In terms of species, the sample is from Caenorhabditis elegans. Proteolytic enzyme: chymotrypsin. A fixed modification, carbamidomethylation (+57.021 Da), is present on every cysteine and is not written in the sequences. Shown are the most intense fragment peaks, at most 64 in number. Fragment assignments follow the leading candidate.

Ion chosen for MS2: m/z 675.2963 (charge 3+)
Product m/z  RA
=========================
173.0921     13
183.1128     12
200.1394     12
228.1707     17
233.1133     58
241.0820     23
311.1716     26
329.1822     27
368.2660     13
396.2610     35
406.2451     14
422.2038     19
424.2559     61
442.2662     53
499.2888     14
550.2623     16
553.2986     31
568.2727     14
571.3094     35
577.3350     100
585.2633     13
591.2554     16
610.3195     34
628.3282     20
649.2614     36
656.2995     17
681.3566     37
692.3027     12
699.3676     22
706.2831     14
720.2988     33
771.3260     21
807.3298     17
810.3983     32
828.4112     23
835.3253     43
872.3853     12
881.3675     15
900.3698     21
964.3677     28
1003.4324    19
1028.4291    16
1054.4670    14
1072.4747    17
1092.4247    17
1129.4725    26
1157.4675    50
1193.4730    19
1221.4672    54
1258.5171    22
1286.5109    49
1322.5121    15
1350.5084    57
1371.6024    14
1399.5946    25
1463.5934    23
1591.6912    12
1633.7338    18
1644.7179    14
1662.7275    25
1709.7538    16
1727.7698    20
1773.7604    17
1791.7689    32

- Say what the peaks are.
  233.11 -> y2 +VD, 881.37 -> y7, 329.18 -> b3 +EAK, 442.27 -> b4 +I, 571.31 -> b5 +E, 628.33 -> b6 +G, 699.37 -> b7 +A, 828.41 -> b8 +E, 1072.47 -> b10 +ED, 1662.73 -> b15, 1791.77 -> b16 +E, 1003.43 -> y9-CH4SO, 311.17 -> b3-H2O, 424.26 -> b4-H2O, 553.30 -> b5-H2O, 610.32 -> b6-H2O, 681.36 -> b7-H2O, 810.40 -> b8-H2O, 1054.47 -> b10-H2O, 1644.72 -> b15-H2O, 1727.77 -> b16-CH4SO, 1773.76 -> b16-H2O, 173.09 -> a2

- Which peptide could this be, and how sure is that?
  EAKIEGAEEDASRM[+15.9949]EEVD
Estimated confidence: almost certain, 99%
Alternatives: none in contention

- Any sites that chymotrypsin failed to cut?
  Zero.